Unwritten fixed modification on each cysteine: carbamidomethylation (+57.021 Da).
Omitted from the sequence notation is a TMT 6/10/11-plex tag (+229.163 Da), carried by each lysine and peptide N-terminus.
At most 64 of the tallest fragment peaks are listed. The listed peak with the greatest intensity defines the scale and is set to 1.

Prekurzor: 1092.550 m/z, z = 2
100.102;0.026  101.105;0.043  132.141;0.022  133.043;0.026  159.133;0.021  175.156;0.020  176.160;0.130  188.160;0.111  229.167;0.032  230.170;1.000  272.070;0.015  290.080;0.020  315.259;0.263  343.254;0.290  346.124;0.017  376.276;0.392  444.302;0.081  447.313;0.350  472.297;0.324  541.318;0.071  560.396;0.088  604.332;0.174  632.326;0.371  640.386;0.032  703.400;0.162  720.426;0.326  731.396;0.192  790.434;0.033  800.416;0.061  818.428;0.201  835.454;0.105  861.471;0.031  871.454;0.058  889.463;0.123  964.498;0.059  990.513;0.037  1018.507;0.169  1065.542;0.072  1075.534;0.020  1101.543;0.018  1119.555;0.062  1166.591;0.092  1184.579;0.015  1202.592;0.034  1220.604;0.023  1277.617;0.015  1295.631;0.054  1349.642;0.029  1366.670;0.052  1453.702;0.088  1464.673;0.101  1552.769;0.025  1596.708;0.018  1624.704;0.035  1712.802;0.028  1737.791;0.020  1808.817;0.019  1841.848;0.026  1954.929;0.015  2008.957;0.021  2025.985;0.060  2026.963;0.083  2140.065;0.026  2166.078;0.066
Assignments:
mz,ion
230.170,tag ion
376.276,y1
632.326,b3
447.313,y2
720.426,y4
472.297,b2
343.254,b1
315.259,a1
818.428,b5
731.396,b4
604.332,a3
1018.507,b7
703.400,y4-17
889.463,b6
835.454,y5
1464.673,b11
1166.591,y8
560.396,y3
1453.702,y11
444.302,a2
1065.542,y7
1119.555,b8
800.416,b5-18
964.498,y6
871.454,b6-18
1295.631,y9
1366.670,y10
990.513,a7
1624.704,b12
1202.592,b9-18
790.434,a5
861.471,a6
1349.642,b10
1712.802,y13
133.043,C(cam) immonium
1841.848,y14
1552.769,y12
1220.604,b9
1737.791,b13
290.080,internal-EC
1808.817,b14
1101.543,b8-18
1596.708,a12
346.124,internal-TED
1277.617,y9-18
272.070,internal-EC-18
Interpretation: IECVSAETTEDCIAK
Assignment confidence: 0.99
Alternative assignments: none close
Modifications: only the fixed ones
Formula: C85[13C]8H156N20[15N]2O33S2
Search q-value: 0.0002
Source protein: Serotransferrin (TF, P02787)
Protein positions: 385-399
Residues whose order the peaks leave open: none

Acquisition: This sample is of Homo sapiens origin. The study measures time-resolved protein secretion of the hepatocyte cell lines HepG2 and HepaRG after acute-phase stimulation with IL1b or IL6, using short serum-free collection windows over several days. It also tests ADAM and matrix metalloprotease inhibitors, such as TAPI-0, for their effect on cell surface shedding. Samples were multiplexed with TMT labels. Sample details: material: secretome (cell culture supernatant). The proteins had been digested by trypsin. Measured on Q Exactive.